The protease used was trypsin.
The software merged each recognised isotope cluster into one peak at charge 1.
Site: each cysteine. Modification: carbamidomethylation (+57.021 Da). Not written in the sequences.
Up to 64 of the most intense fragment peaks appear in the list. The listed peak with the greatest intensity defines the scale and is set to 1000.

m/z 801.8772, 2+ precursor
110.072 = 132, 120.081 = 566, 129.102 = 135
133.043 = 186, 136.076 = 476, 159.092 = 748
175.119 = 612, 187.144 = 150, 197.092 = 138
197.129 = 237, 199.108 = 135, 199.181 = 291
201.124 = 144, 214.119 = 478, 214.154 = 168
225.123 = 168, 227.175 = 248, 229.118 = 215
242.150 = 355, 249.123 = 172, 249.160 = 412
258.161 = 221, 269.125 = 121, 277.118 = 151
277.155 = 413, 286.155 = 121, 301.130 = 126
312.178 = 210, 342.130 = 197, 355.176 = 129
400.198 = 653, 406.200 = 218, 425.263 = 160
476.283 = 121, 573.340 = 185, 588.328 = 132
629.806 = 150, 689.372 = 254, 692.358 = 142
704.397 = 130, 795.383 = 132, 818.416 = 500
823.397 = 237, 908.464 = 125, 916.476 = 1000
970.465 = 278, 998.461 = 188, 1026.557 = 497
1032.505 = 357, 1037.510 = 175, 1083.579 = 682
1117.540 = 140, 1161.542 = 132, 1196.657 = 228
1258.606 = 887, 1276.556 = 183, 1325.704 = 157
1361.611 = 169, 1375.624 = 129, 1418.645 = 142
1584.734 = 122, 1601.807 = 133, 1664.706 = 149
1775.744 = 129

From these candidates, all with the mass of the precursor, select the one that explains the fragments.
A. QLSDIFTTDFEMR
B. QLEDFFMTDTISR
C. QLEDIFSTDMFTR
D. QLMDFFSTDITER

B, sequence QLEDFFMTDTISR. Matched ions (b and y): 3 for A, 8 for B, 4 for C and 3 for D.

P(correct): 99%
Annotation: 175.119 = y_1; 476.283 = y_4; 692.358 = y_6; 823.397 = y_7; 970.465 = y_8; 1117.540 = y_9; 1361.611 = y_11; 242.150 = b_2; 225.123 = b_2-17; 214.154 = a_2; 120.081 = imm F